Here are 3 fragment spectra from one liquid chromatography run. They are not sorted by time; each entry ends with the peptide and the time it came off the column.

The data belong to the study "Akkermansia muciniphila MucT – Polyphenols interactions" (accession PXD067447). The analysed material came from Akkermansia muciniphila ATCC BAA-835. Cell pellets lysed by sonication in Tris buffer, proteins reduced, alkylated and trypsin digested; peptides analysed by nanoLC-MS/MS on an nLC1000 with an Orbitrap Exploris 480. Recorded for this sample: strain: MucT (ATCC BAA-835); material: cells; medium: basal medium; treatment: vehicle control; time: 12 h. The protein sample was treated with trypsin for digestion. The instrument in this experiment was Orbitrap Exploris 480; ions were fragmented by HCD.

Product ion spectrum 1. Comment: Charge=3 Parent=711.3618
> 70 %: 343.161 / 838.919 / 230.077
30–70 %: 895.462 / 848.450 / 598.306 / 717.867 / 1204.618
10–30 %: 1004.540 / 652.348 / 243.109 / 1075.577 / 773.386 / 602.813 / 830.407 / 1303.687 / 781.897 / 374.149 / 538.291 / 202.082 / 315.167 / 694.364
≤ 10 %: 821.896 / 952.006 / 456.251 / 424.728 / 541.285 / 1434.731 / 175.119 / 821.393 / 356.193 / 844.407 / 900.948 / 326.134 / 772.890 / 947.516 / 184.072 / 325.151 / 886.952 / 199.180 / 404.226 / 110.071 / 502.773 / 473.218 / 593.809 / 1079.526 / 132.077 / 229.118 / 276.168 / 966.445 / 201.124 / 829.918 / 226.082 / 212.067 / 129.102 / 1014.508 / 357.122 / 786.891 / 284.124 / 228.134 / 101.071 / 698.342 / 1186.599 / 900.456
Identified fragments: 101.071 (imm. Q), 110.071 (imm. H), 175.119 (y1), 201.124 (internal DL-CO), 202.082 (a2), 212.067 (b2-H2O), 228.134 (internal IN), 229.118 (internal DL), 230.077 (b2), 243.109 (internal NQ), 276.168 (y2), 315.167 (a3), 325.151 (b3-H2O), 326.134 (b3-NH3), 343.161 (b3), 356.193 (internal INQ), 374.149 (internal NQM), 404.226 (y3), 424.728 (y7 2+), 456.251 (b4), 473.218 (internal NQMV), 502.773 (y9 2+), 538.291 (y10 2+), 541.285 (y4), 593.809 (y11-H2O 2+), 598.306 (y5), 602.813 (y11 2+), 652.348 (y12 2+), 694.364 (y6-NH3), 698.342 (b6), 717.867 (y13 2+), 772.890 (y14-H2O 2+), 773.386 (y14-NH3 2+), 781.897 (y14 2+), 829.918 (y15-H2O 2+), 830.407 (y15-NH3 2+), 838.919 (y15 2+), 848.450 (y7), 886.952 (y16-NH3 2+), 895.462 (y16 2+), 947.516 (y8), 952.006 (y17 2+), 1004.540 (y9), 1075.577 (y10), 1186.599 (y11-H2O), 1204.618 (y11), 1303.687 (y12), 1434.731 (y13)
Match: NDLINQMVEAGVHLGHQTR
Posterior probability: 99%
Retention time: 45.3 min

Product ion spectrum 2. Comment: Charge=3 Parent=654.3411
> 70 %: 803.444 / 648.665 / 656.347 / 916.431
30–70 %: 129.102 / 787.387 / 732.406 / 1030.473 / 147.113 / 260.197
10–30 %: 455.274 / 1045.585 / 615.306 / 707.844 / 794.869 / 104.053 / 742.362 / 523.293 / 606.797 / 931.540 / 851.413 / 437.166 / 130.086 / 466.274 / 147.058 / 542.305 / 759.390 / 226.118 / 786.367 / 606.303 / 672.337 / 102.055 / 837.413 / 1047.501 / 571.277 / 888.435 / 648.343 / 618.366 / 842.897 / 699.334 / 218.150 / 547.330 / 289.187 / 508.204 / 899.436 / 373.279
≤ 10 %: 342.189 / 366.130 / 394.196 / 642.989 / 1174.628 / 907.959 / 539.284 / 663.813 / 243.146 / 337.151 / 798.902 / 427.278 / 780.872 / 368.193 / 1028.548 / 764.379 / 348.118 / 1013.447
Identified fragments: 102.055 (imm. E), 104.053 (imm. M), 129.102 (y1-H2O), 130.086 (y1-NH3), 147.113 (y1), 243.146 (internal NK), 260.197 (y2), 342.189 (b3), 373.279 (y3), 394.196 (b7 2+), 427.278 (a4), 455.274 (b4), 466.274 (y8 2+), 523.293 (y9 2+), 542.305 (b5), 547.330 (y4), 571.277 (b10-NH3 2+), 606.303 (b11-H2O 2+), 606.797 (b11-NH3 2+), 615.306 (b11 2+), 618.366 (y5), 648.343 (p-H2O 3+), 648.665 (p-NH3 3+), 656.347 (b6), 663.813 (b12-NH3 2+), 699.334 (b13-NH3 2+), 707.844 (b13 2+), 732.406 (y6), 759.390 (a7), 787.387 (b7), 794.869 (b14 2+), 803.444 (y7), 842.897 (b15-NH3 2+), 851.413 (b15 2+), 888.435 (a8), 899.436 (b16-NH3 2+), 907.959 (b16 2+), 916.431 (b8), 931.540 (y8), 1013.447 (b9-NH3), 1028.548 (y9-NH3), 1030.473 (b9), 1045.585 (y9), 1174.628 (y10)
Match: RGQISNMENKANAC[Propionamide]ILK
Posterior probability: 90%
Retention time: 17.9 min

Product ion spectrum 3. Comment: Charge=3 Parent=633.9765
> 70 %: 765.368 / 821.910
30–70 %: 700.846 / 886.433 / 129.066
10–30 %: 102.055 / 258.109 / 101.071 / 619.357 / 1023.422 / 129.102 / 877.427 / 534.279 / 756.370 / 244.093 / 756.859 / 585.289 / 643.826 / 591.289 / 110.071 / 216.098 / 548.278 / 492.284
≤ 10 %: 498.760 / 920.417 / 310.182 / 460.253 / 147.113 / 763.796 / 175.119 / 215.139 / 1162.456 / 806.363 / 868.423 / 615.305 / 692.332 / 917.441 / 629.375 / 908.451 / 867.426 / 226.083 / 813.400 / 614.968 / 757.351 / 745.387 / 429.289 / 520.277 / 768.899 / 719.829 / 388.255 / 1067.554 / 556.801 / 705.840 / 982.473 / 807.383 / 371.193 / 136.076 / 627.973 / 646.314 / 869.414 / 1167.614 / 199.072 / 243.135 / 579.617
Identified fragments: 101.071 (a2), 102.055 (imm. E), 110.071 (imm. H), 129.066 (b2), 175.119 (y1), 215.139 (internal EL-CO), 216.098 (internal EN-CO), 226.083 (internal EN-H2O), 243.135 (internal EL), 244.093 (internal EN), 258.109 (b3), 310.182 (y5 2+), 371.193 (b4), 492.284 (y8 2+), 548.278 (y13 3+), 556.801 (y9 2+), 591.289 (y14 3+), 614.968 (y15 3+), 615.305 (y15 3+ isotope), 619.357 (y5), 627.973 (p-H2O 3+), 643.826 (y10 2+), 692.332 (y11-NH3 2+), 700.846 (y11 2+), 756.859 (y12-NH3 2+), 765.368 (y12 2+), 813.400 (y13-NH3 2+), 821.910 (y13 2+), 877.427 (y14-H2O 2+), 886.433 (y14 2+)
Match: GAELENC[Propionamide]EARHPFLSR
Posterior probability: 90%
Retention time: 18.5 min